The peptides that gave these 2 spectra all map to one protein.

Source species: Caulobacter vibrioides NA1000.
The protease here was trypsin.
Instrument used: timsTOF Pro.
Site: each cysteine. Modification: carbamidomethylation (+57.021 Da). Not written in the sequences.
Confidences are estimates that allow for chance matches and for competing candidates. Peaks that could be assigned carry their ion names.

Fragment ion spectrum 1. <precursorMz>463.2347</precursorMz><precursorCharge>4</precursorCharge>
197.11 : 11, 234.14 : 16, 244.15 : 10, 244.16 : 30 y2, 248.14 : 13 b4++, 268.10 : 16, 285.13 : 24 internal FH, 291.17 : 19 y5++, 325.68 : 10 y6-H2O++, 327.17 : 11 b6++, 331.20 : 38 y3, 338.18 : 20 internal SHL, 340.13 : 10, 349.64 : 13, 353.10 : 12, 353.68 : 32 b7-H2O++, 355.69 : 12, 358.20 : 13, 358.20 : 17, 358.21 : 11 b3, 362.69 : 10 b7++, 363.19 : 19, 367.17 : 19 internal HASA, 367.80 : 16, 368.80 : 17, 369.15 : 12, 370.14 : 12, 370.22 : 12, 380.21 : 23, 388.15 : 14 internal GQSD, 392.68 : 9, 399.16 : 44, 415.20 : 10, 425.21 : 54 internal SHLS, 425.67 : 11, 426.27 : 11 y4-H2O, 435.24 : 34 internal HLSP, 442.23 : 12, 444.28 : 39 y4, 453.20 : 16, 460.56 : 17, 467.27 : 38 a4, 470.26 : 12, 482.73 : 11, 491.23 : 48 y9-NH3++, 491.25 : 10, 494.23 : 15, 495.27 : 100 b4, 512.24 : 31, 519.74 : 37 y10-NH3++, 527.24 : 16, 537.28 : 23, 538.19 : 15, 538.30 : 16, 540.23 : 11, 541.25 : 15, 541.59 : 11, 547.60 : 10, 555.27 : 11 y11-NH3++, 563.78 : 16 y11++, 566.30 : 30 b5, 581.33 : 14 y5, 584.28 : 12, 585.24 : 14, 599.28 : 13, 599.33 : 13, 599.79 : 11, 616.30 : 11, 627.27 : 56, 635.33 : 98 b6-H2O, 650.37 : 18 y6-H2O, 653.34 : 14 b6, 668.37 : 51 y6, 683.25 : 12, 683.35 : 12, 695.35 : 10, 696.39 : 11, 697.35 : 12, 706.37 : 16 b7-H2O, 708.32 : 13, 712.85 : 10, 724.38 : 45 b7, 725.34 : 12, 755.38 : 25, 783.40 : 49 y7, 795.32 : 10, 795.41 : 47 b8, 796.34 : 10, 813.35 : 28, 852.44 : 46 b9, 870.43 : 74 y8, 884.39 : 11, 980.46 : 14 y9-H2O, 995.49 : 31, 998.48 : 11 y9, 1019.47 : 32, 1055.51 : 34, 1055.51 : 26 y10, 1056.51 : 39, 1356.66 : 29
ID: PLFHASAAGQSDSHLSPK
Confidence in the match: 0.99

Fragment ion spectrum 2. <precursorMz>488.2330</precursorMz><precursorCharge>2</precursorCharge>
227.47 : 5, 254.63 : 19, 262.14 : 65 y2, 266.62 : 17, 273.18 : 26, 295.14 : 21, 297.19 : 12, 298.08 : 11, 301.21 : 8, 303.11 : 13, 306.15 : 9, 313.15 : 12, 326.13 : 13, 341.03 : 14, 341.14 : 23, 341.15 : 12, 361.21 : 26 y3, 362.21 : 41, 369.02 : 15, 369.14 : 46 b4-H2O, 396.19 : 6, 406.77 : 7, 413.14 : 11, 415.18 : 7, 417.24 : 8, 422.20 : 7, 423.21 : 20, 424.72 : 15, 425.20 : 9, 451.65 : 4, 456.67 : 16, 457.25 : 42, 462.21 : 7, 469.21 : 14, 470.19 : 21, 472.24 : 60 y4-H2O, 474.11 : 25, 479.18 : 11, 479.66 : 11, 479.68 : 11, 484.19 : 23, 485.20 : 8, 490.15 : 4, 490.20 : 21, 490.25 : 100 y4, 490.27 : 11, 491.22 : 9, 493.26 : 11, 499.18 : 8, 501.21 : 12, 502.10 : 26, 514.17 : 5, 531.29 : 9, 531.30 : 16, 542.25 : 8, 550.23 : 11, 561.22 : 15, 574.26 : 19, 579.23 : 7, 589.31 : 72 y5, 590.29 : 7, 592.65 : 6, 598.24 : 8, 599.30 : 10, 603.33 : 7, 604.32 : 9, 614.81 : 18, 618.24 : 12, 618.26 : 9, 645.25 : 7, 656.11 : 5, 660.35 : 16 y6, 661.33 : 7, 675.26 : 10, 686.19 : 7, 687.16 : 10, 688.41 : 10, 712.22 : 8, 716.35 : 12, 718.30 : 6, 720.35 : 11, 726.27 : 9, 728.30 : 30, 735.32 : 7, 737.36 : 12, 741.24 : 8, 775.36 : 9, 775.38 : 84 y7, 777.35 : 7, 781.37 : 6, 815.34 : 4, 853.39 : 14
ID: EADAVEVDK
Confidence in the match: 0.99

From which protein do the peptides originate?
TonB-dependent outer membrane channel HutA (hutA, A0A0H3CA06).

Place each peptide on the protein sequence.
EADAVEVDK (30-38), PLFHASAAGQSDSHLSPK (455-472).

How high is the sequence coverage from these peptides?
They cover 4% of the protein, 27 of its 733 residues.